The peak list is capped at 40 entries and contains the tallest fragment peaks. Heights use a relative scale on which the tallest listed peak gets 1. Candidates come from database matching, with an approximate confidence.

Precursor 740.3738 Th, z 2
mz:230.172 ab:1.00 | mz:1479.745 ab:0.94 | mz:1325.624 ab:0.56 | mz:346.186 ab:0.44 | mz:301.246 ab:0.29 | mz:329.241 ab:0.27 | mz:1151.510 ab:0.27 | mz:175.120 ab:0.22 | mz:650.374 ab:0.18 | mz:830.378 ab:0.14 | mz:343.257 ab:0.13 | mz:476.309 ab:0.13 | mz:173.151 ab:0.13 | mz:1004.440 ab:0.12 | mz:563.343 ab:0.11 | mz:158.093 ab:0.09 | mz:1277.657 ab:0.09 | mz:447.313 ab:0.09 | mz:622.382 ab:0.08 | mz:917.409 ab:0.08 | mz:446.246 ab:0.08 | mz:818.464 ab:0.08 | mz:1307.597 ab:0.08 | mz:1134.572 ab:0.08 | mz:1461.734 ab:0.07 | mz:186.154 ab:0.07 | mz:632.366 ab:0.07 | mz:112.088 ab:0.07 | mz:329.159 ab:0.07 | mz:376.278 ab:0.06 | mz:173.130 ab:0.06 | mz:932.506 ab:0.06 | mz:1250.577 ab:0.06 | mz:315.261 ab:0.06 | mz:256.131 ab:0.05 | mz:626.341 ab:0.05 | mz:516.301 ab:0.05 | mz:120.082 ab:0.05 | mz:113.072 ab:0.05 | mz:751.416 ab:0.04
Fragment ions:
- 175.120: y1
- 346.186: y3
- 830.378: y8
- 917.409: y9
- 1004.440: y10
- 1151.510: y11
- 329.241: b1
- 476.309: b2
- 563.343: b3
- 650.374: b4
- 818.464: b6
- 932.506: b7
- 1134.572: b9
- 158.093: y1-NH3
- 329.159: y3-NH3
- 632.366: b4-H2O
- 301.246: a1
- 622.382: a4
- 1479.745: precursor
- 256.131: internal SPA
- 112.088: R-NH3 immonium
- 120.082: F immonium
- 230.172: intact tag
Peptide: [TMT6plex]-VFSSPANSDNGR
Confidence: 0.99
PTMs: a TMT 6/10/11-plex tag on the N-terminus
Formula: C59[13C]4H99N18[15N]O22
Precursor error: +0.9 ppm
Intensity explained: 74%
Source protein: Aspartate--tRNA(Asp/Asn) ligase (aspS, Q0KEG8)
Protein positions: 311-322
Species: Cupriavidus necator

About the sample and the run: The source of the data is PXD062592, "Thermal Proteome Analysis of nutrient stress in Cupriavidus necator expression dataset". Species: Cupriavidus necator H16. Conditions of this sample: strain: H16; material: cells. enzyme=trypsin. Note that the instrument was Q Exactive. These are deconvoluted peaks, so an ion of higher charge, the precursor included, can appear at its 1+ m/z.